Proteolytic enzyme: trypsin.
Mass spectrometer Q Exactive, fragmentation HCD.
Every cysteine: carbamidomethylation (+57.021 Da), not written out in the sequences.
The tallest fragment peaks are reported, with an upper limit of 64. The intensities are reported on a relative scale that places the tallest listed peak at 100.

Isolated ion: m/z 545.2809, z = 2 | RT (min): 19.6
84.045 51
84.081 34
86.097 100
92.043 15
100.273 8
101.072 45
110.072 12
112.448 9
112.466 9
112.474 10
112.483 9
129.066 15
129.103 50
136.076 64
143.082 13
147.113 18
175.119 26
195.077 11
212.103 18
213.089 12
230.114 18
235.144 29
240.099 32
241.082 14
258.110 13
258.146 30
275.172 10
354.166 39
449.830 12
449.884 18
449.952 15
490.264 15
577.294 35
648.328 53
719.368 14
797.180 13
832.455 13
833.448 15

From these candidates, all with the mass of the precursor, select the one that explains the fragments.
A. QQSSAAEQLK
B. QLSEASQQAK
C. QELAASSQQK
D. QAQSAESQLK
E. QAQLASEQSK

Option C: QELAASSQQK. Totals of matched b and y ions: 2 for A, 1 for B, 8 for C, 1 for D and 1 for E.

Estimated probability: 99%
What each peak is: 86.097 = Imm-L/I, 648.328 = y6+, 84.045 = Imm-E-H2O, 129.103 = y1-H2O+, 101.072 = a1+, 354.166 = b3-NH3+, 577.294 = y5+, 84.081 = Imm-K-NH3, 240.099 = b2-H2O+, 258.146 = y2-NH3+, 147.113 = y1+, 230.114 = a2+, 490.264 = y4+, 719.368 = y7+, 241.082 = b2-NH3+, 258.110 = b2+, 832.455 = y8+, 143.082 = internal AA, 275.172 = y2+